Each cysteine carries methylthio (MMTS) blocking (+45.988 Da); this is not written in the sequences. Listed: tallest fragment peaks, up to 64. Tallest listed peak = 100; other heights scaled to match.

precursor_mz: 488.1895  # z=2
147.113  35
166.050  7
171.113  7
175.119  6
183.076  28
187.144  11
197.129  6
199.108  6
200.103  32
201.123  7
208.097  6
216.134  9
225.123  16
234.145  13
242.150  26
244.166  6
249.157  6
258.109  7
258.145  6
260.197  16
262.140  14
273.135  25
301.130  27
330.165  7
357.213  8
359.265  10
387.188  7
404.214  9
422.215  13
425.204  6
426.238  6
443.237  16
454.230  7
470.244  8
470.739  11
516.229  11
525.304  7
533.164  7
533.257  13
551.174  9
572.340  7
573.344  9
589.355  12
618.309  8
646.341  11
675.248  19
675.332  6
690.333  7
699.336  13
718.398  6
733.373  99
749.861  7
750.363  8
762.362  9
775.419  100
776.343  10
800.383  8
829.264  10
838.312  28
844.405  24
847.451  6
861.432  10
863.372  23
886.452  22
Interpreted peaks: 147.11 y1 +K | 262.14 y2 +D | 425.20 y3 +Y | 675.25 y5 +CT | 838.31 y6 +Y | 301.13 b2 +HY | 551.17 b4 +CT | 829.26 b6 +YD | 533.16 b4-H2O | 273.14 a2
Putative peptide: HYCTYDK
Reliability: firm, 99%
PTMs: only the fixed ones
Formula: C42H58N10O13S2
Calculated monoisotopic mass: 974.3626 Da
Mass error: +1.9 ppm
Explained intensity: 19%
Cleavages seen: 5 of 6
Protein: Rho GTPase-activating protein 42 (Arhgap42, B2RQE8)
Location: 253-259
Stretches of unproven order: C3-T4

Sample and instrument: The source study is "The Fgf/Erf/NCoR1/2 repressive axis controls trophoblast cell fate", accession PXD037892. The sample derives from Mus musculus. The proteins had been digested by trypsin. The peptide ions were fragmented by HCD.